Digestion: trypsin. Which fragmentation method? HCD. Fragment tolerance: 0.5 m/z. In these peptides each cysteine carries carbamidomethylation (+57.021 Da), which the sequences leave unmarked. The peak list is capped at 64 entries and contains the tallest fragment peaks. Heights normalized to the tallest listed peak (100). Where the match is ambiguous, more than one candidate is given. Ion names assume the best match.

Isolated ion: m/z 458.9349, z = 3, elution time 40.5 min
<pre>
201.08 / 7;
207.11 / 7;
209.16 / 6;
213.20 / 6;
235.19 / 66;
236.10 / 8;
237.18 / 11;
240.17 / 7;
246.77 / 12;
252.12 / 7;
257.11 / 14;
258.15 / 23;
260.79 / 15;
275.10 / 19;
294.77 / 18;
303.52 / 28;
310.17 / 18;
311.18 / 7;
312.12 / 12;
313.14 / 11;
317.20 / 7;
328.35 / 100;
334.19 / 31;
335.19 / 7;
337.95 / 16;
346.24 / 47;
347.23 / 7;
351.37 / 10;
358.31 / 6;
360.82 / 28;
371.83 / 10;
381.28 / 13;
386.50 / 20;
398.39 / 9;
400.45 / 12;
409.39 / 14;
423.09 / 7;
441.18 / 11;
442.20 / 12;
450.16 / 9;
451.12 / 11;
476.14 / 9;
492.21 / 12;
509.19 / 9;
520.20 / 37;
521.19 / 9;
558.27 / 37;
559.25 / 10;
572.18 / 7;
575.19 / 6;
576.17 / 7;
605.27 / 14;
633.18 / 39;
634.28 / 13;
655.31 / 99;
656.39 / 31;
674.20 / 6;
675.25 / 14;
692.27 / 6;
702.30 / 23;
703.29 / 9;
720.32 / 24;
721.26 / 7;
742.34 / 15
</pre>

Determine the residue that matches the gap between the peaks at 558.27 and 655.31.
Peak-to-peak difference 97.04; matches proline (P), residue mass 97.05.

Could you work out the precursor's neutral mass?
1373.783 Da, the result of (m/z minus 1.00728) times 3.

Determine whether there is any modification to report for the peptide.
No, none.

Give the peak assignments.
207.11 (a2); 235.19 (b2); 257.11 (y2-H2O); 260.79 (b4(2+)); 275.10 (y2); 328.35 (y6(2+)); 334.19 (b3); 346.24 (y3); 360.82 (b6(2+)); 371.83 (y7(2+)); 409.39 (b7(2+)); 441.18 (y4-H2O); 442.20 (y4-NH3); 492.21 (a4); 520.20 (b4); 558.27 (y5); 559.25 (y5 13C); 605.27 (a5); 633.18 (b5); 634.28 (b5 13C); 655.31 (y6); 656.39 (y6 13C); 702.30 (b6-H2O); 703.29 (b6-H2O 13C); 720.32 (b6); 721.26 (b6 13C); 742.34 (y7)

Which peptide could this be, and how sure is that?
#1 PHVWLSPVLAQK (0.99)